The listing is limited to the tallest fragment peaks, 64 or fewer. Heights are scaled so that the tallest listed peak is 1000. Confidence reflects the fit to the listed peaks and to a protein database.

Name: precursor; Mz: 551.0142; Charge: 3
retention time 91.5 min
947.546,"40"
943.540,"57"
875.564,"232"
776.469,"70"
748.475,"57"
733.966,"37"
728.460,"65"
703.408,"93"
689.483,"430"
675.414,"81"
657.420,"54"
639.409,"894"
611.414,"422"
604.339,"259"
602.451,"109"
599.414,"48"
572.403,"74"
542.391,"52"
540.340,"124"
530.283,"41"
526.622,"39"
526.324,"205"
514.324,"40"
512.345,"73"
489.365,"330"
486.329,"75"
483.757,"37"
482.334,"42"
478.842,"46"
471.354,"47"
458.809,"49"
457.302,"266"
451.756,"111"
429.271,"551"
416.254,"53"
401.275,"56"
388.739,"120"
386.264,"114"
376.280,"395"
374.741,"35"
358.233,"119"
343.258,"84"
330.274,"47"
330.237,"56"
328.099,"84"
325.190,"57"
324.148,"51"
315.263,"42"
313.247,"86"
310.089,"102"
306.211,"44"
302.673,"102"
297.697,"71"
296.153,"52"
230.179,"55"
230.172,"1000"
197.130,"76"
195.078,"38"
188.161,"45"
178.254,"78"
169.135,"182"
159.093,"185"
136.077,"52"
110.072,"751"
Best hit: (+229.16)-GAAPIHWSILK(+229.16) 99%
PTMs: a TMT 6/10/11-plex tag on the N-terminus and a TMT 6/10/11-plex tag on K11; Calculated monoisotopic mass: 1650.0023 Da; Precursor mass error: +11.2 ppm; Intensity explained: 65%; Backbone bonds with an ion: 9 of 10; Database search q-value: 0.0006; Precursor neutral mass: 1650.021 Da
Identified fragments:
| m/z | ion |
|---|---|
| 376.28 | y1+ |
| 489.37 | y2+ |
| 602.45 | y3+ |
| 689.48 | y4+ |
| 875.56 | y5+ |
| 358.23 | b2+ |
| 429.27 | b3+ |
| 526.32 | b4+ |
| 639.41 | b5+ |
| 776.47 | b6+ |
| 388.74 | b6++ |
| 471.35 | y2-H2O+ |
| 330.24 | a2+ |
| 401.28 | a3+ |
| 611.41 | a5+ |
| 748.48 | a6+ |
| 296.15 | HW-CO internal |
| 324.15 | HW internal |
| 110.07 | H immonium |
| 159.09 | W immonium |
| 230.17 | intact tag |

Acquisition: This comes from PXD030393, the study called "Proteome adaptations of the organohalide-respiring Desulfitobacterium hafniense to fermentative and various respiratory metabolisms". The sample comes from Desulfitobacterium hafniense DCB-2. Sample conditions: strain: DCB-2; material: cells; extract: OFF-Gel peptide fraction; fraction: 12. Cleavage enzyme: trypsin. Acquisition details: instrument Orbitrap Fusion Lumos, fragmentation HCD.